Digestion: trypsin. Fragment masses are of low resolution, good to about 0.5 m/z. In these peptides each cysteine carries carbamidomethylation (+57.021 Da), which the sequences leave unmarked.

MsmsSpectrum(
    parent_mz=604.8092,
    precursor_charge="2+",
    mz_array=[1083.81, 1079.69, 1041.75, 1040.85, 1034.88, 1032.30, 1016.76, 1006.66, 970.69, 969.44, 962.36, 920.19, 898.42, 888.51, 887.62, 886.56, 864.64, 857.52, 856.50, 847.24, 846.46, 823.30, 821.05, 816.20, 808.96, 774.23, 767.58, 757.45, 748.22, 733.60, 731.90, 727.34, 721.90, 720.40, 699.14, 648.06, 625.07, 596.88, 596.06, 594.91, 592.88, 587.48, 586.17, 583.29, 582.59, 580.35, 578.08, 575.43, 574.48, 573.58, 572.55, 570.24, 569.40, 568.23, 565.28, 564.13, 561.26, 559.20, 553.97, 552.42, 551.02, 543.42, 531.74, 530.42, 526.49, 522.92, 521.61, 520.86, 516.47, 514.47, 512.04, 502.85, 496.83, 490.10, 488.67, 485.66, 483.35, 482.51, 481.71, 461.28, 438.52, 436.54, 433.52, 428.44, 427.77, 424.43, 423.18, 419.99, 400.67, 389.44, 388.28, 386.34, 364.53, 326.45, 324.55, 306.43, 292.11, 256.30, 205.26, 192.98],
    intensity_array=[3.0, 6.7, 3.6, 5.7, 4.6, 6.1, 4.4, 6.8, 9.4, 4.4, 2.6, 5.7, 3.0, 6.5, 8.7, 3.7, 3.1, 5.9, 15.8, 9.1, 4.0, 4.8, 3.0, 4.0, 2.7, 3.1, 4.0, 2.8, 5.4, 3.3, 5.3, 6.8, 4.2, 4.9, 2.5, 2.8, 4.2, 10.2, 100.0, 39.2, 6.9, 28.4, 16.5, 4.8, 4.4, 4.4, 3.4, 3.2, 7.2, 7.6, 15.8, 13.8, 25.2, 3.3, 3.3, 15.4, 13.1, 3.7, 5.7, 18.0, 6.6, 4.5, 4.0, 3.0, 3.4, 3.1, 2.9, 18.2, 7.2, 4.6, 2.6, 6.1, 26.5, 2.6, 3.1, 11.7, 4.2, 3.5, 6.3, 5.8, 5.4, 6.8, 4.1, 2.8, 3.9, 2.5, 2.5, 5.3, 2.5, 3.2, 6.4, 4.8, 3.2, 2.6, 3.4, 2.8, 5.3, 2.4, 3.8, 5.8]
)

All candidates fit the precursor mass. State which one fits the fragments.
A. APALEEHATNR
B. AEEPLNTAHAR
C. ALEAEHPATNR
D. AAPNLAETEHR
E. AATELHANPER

Option A, APALEEHATNR.

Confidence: very strong
Fragment ions:
- 596.06: precursor-H2O^2
- 569.40: y_10^2
- 520.86: y_9^2
- 856.50: y_7
- 485.66: y_8^2
- 727.34: y_6
- 857.52: y_7 M+1
- 461.28: y_4
- 748.22: b_7
- 969.44: y_8
- 580.35: y_5-H2O